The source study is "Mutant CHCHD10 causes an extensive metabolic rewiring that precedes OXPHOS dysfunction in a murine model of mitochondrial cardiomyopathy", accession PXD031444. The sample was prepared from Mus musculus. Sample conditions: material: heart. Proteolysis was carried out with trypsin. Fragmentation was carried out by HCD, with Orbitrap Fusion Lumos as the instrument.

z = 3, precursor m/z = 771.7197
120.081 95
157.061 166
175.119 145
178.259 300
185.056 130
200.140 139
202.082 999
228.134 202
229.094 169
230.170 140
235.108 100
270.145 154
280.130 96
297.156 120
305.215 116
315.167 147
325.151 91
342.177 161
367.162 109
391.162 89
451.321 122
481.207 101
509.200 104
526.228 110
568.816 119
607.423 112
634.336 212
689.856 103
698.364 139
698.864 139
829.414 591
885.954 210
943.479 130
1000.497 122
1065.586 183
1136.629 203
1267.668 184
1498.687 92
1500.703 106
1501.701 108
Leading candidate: SNLNNIDFQMAAEEEK(tmtpro)R (prob. 0.99)
Modifications: a TMTpro tag on K16; Formula: C91[13C]7H158N26[15N]2O34S; Theoretical neutral mass: 2312.1391 Da; Error: -0.8 ppm; Explained intensity: 70%; Cleavages seen: 10 of 16; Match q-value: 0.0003; Protein: Adenylosuccinate lyase (Adsl, P54822); Protein positions: 67-83; Observed mass: 2312.137 Da; Residues the ladder does not order: S1-N2, D7-F8, A12-E15
Interpreted peaks: y1 at 175.119; y2 at 607.423; y6 at 1065.586; y7 at 1136.629; y7(2+) at 568.816; y8 at 1267.668; y8(2+) at 634.336; y9(2+) at 698.364; y11(2+) at 829.414; y12(2+) at 885.954; b2 at 202.082; b3 at 315.167; y9-17(2+) at 689.856; b2-17 at 185.056; b3-18 at 297.156; b5-17 at 526.228; internal NL-28 at 200.140; internal NL at 228.134; internal NN at 229.094; internal NLN at 342.177; internal DFQ at 391.162; F immonium at 120.081; whole tag at 305.215; y9(2+) isotope at 698.864